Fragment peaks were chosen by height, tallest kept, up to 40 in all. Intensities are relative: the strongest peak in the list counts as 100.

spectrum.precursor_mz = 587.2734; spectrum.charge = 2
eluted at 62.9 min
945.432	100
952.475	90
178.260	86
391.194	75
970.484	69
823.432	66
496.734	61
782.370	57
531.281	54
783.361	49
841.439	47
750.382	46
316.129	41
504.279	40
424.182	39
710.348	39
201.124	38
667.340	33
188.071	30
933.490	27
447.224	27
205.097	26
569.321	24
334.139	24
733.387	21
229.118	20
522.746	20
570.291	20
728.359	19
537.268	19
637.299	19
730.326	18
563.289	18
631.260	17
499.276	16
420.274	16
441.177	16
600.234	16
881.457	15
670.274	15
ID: DLYDYISER
Match probability: 0.99
Could also be: none found
Elemental formula: C52H76N12O19 | Monoisotopic mass: 1172.5350 Da | Mass error: -2.3 ppm | Explained intensity: 29% | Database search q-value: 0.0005 | Protein match: NUAK family SNF1-like kinase 2 (NUAK2, Q9H093) | Protein positions: 136-144 | Neutral mass: 1172.532 Da | Residues the ladder does not order: D1-L2, S7-R9
Fragment matches:
a2	201.12
b2	229.12
y3	391.19
y4	504.28
y5	667.34
b5	670.27
y6	782.37
b6	783.36
y7	945.43

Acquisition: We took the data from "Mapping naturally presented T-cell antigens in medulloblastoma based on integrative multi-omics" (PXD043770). The biological material was derived from Homo sapiens. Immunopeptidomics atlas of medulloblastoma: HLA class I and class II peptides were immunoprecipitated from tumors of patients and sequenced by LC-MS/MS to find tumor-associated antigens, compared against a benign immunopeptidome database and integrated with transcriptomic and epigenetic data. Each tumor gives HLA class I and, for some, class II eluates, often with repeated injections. Experimental condition: material: brain tumor tissue; clinical group: medulloblastoma; extract: HLA class I immunoprecipitation (W6/32). Digestion: none; peptides measured without protease treatment. Data were collected with CID fragmentation on Orbitrap Fusion Lumos.